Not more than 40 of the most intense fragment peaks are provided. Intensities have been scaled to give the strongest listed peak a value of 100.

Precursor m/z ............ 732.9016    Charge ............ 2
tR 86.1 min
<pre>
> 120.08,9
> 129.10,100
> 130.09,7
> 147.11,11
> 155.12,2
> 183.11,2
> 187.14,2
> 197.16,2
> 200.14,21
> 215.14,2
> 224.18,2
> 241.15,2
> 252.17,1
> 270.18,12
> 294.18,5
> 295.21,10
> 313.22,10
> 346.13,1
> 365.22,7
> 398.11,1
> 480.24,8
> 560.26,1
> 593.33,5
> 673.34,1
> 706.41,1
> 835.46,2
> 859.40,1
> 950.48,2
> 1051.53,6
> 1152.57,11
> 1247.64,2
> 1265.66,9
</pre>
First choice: AKLTTDELLDAFK
Probability: 0.99
Also possible: n/a
Precursor mass error: +1.0 ppm | Intensity explained: 89% | Observed mass: 1463.789 Da | Residues the ladder does not order: A1-K2
Peak annotations: y1-H2O = 129.10 | b2 = 200.14 | y10 = 1152.57 | y1 = 147.11 | b3-H2O = 295.21 | b3 = 313.22 | y11 = 1265.66 | Imm-F = 120.08 | y4 = 480.24 | y3 = 365.22 | y1-NH3 = 130.09 | y9 = 1051.53 | y5 = 593.33 | y2 = 294.18 | internal LT = 215.14 | b2-NH3 = 183.11 | internal LT-CO = 187.14 | y8 = 950.48 | y7 = 835.46 | y11-H2O = 1247.64 | y6 = 706.41

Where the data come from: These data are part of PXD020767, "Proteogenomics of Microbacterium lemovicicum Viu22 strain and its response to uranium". The specimen is from Microbacterium sp. LEw-1055. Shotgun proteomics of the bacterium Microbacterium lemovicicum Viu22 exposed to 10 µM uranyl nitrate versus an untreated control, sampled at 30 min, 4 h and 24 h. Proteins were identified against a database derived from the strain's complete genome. Peptides were generated by digestion with trypsin. Measurements were performed with Q Exactive HF as the instrument.